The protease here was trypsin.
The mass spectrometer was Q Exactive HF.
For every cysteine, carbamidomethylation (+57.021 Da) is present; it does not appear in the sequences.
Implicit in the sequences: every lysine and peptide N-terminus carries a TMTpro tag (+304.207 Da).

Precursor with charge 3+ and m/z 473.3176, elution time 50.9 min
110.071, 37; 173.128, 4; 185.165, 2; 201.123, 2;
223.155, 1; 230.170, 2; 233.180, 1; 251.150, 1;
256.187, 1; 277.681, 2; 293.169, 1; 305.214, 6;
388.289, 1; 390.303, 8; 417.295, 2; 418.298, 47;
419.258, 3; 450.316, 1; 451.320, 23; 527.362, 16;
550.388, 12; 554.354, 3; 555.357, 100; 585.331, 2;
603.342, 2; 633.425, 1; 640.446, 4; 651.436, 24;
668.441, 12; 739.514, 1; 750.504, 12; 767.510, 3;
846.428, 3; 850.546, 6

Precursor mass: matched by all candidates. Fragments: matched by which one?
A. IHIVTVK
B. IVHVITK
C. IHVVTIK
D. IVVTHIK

Candidate A.

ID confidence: 99%
Peak annotations: imm. H (110.071), int. VT-CO (173.128), int. VT (201.123), int. HI-CO (223.155), int. HI (251.150), tag ion (305.214), a(1) (390.303), b(1) (418.298), y(1) (451.320), a(2) (527.362), y(2) (550.388), b(2) (555.357), y(3)-H2O (633.425), a(3) (640.446), y(3) (651.436), b(3) (668.441), a(4) (739.514), y(4) (750.504), b(4) (767.510), b(5)-H2O (850.546)